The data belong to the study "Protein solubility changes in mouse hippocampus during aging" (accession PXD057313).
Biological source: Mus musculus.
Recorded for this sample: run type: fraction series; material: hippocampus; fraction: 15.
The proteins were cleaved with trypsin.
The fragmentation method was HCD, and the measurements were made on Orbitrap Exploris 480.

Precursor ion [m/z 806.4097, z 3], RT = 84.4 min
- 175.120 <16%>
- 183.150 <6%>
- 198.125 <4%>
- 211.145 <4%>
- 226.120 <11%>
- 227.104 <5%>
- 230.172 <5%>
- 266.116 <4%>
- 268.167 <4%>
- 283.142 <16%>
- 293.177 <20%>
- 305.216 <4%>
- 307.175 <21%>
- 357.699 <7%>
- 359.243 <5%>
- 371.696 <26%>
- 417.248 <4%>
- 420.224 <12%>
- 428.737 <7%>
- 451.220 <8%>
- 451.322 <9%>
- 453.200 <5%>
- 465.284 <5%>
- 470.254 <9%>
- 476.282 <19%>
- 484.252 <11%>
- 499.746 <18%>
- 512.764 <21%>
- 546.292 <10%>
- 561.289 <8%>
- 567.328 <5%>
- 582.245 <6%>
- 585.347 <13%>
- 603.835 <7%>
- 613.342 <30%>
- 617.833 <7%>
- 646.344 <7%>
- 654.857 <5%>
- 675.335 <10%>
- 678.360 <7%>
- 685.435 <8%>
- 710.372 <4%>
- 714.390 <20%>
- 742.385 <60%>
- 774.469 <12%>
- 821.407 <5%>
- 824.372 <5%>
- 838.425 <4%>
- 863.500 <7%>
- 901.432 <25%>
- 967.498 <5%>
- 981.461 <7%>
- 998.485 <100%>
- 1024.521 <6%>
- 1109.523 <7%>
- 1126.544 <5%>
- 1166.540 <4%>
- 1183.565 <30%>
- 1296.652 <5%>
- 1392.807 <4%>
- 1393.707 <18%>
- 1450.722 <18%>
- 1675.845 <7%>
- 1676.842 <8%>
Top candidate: [TMTpro]-GGGHEPQGPLGQPPEEELER (0.99)
Share of listed intensity explained: 83%; Backbone bonds with an ion: 15 of 19; Neutral mass: 2416.207 Da
Assigned peaks: y1 (175.12) | int PL-CO (183.15) | int PQ-CO (198.13) | int PL (211.15) | int PQ (226.12) | int EP (227.10) | int GPL (268.17) | int PQG (283.14) | whole tag (305.22) | b4(2+) (307.18) | b5(2+) (371.70) | y3 (417.25) | b6(2+) (420.22) | y7(2+) (451.22) | int PPEE (453.20) | b3 (476.28) | b7(2+) (484.25) | y8(2+) (499.75) | b8(2+) (512.76) | y4 (546.29) | b9(2+) (561.29) | int PPEEE (582.25) | a4 (585.35) | b4 (613.34) | b10(2+) (617.83) | b11(2+) (646.34) | y5 (675.34) | b12(2+) (710.37) | a5 (714.39) | b5 (742.39) | y15(2+) (838.43) | y7 (901.43) | b7 (967.50) | y8-NH3 (981.46) | y8 (998.49) | b8 (1024.52) | y9-NH3 (1109.52) | y9 (1126.54) | y10-NH3 (1166.54) | y10 (1183.57) | y11 (1296.65) | y12 (1393.71) | y13 (1450.72) | y15 (1675.85) | y15 iso1 (1676.84)